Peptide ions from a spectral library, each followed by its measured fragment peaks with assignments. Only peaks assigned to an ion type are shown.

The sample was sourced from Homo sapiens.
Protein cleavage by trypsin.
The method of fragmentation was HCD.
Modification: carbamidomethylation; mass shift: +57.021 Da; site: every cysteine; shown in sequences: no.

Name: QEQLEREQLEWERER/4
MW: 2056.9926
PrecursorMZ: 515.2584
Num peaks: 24
101.0713 11 a1
102.0552 15 Imm-E
159.0915 4 Imm-W
175.1189 8 y1
230.1142 3 a2
230.6346 3 y3++
240.0974 4 b2-H2O
241.0817 11 b2-NH3
258.1072 4 b2
368.1555 4 b3-H2O
369.1392 10 b3-NH3
388.1966 8 y5++
452.7127 4 y6++
472.2316 4 WER internal
477.5763 15 y10+++
509.2561 8 y7++
510.7526 100 precursor-H2O++++
511.0031 100 precursor-NH3++++
520.5895 27 y11+++
558.2845 34 y12+++
573.2849 5 y8++
600.9703 27 y13+++
637.8110 5 y9++
643.9847 9 y14+++
Match probability: 99%

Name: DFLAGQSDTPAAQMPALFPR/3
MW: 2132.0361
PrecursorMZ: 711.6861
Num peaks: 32
169.0972 7 PA internal
175.1190 5 y1
186.0873 2 GQ internal
200.1033 7 AQ internal
235.1076 12 a2
240.1346 2 PAA internal
255.1447 2 y2-NH3
263.1030 26 b2
272.1714 9 y2
350.7107 23 y6++
368.1907 8 PAAQ internal
376.1869 20 b3
416.2300 2 y7++
419.2406 13 y3
447.2268 6 b4
532.3226 5 y4
599.8238 6 y11++
603.3660 7 y5
632.3047 7 b6
650.3524 1 y12++
700.4145 100 y6
831.4542 21 y7
834.3767 1 b8
935.4096 10 b9
959.5189 13 y8
1030.5476 5 y9
1101.5836 1 y10
1103.4971 6 b11
1156.5425 1 b12-H2O
1174.5457 2 b12
1198.6459 10 y11
1302.5822 4 b13
Match probability: 99%